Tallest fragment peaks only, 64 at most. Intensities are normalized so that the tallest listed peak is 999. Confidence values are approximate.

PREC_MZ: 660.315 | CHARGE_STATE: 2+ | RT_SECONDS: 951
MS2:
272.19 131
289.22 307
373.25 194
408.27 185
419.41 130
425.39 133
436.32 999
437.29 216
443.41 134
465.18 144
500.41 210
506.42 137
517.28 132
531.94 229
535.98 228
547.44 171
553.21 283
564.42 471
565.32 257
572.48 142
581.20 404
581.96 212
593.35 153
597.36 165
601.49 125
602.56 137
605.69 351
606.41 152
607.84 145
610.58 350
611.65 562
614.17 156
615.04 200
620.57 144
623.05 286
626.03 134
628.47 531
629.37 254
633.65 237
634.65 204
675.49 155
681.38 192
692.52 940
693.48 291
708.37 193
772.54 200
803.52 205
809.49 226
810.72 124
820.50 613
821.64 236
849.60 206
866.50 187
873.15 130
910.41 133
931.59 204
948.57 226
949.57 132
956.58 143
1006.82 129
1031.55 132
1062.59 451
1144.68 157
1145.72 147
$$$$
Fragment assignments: y2 +NR at 289.22 | y3 +F at 436.32 | y4 +Q at 564.42 | y5 +Q at 692.52 | y6 +Q at 820.50 | y7 +Q at 948.57 | y8 +N at 1062.59 | y8++ at 531.94 | b4 at 500.41 | b5 +Q at 628.47 | b8 +QQF at 1031.55 | y2-NH3 at 272.19 | y6-NH3 at 803.52 | y7-NH3 at 931.59 | b7-H2O at 866.50 | y3 M+1 at 437.29 | b5 M+1 at 629.37 | y5 M+1 at 693.48 | y6 M+1 at 821.64 | y7 M+1 at 949.57
Match: (+57.02)-EANQQQQFNR 65%; E(+57.02)ANQQQQFNR 5%; another sequence or form 30%
The fragments leave the site open.
Precursor neutral mass: 1318.615 Da

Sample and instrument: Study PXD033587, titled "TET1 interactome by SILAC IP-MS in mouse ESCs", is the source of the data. Sampled organism(s): Mus musculus. Conditions of this sample: material: embryonic stem cells; silac mix: empty vector IP (light) vs Tet1 FLAG IP (heavy). Peptides were generated by digestion with trypsin. Peptides were fragmented with CID and the spectra were recorded on LTQ Orbitrap Velos. The fragment scans are low resolution (about ±0.5 m/z).